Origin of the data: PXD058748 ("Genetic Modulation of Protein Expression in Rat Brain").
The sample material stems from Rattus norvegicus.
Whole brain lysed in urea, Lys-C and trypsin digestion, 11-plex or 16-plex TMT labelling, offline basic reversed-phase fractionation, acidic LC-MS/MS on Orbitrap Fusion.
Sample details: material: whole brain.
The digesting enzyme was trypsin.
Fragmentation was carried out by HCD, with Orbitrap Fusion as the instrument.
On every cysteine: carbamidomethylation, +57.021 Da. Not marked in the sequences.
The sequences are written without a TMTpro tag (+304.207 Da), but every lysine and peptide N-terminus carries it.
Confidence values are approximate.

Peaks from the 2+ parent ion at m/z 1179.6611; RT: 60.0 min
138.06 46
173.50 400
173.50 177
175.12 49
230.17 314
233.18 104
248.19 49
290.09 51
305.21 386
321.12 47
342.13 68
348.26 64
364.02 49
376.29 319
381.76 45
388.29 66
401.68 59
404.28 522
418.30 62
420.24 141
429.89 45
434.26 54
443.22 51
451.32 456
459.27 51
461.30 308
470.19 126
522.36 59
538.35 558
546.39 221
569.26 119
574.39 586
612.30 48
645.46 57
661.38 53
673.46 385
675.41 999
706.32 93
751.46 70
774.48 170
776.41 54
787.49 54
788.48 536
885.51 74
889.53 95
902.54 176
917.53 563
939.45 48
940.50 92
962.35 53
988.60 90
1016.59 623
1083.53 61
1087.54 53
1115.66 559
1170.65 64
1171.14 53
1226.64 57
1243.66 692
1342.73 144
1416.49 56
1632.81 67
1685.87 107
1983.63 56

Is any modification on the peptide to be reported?
Nope.

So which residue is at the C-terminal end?
K = lysine.

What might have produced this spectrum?
VGLVDEVVPEDQVHSK [99%]

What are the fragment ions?
305.21 → intact tag
342.13 → PED internal
376.29 → a1
404.28 → b1
443.22 → VDEV internal
451.32 → y1
461.30 → b2
470.19 → PEDQ internal
538.35 → y2
546.39 → a3
569.26 → PEDQV internal
574.39 → b3
645.46 → a4
673.46 → b4
675.41 → y3
706.32 → PEDQVH internal
774.48 → y4
788.48 → b5
885.51 → y5-17
889.53 → a6
902.54 → y5
917.53 → b6
940.50 → y14-18(2+)
988.60 → a7
1016.59 → b7
1115.66 → b8
1170.65 → prec-18(2+)
1226.64 → y8-17
1243.66 → y8
1342.73 → y9
1685.87 → y12

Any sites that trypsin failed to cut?
None.

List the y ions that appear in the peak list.
y1, y2, y3, y4, y5, y8, y9 and y12.

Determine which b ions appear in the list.
b1, b2, b3, b4, b5, b6, b7 and b8.